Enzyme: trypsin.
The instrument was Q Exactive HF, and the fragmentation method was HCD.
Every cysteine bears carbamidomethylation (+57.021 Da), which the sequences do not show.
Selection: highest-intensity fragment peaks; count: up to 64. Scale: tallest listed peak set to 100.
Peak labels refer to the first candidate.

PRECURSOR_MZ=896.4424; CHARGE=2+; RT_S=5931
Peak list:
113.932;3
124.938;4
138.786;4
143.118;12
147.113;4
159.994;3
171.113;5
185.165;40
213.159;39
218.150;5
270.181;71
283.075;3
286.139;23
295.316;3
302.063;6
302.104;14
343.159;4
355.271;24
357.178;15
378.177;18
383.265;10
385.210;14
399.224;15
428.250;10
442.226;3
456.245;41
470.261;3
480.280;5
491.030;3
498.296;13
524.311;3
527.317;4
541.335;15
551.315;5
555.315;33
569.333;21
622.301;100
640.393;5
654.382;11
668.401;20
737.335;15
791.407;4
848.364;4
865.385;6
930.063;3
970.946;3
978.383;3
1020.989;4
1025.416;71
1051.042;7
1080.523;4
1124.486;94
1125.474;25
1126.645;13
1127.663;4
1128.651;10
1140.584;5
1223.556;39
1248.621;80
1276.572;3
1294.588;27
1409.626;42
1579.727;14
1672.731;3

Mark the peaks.
147.113 [y1 +K] | 218.150 [y2 +A] | 378.177 [y3 +C] | 622.301 [y5 +PF] | 737.335 [y6 +D] | 865.385 [y7 +Q] | 1025.416 [y8 +C] | 1124.486 [y9 +V] | 1223.556 [y10 +V] | 1294.588 [y11 +A] | 1409.626 [y12 +D] | 1579.727 [y14 +GI] | 213.159 [b2 +VL] | 270.181 [b3 +G] | 383.265 [b4 +I] | 498.296 [b5 +D] | 569.333 [b6 +A] | 668.401 [b7 +V] | 848.364 [y7-17] | 1276.572 [y11-18] | 480.280 [b5-18] | 551.315 [b6-18] | 185.165 [a2] | 355.271 [a4] | 541.335 [a6] | 143.118 [int. LG-28] | 171.113 [int. LG] | 286.139 [int. GID] | 357.178 [int. GIDA] | 385.210 [int. DAVV] | 399.224 [int. LGID]

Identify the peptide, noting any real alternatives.
- VLGIDAVVCQDPFCAK | secure, 99%

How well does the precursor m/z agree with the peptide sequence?
theoretical_mz=896.4420; error=+0.4 ppm.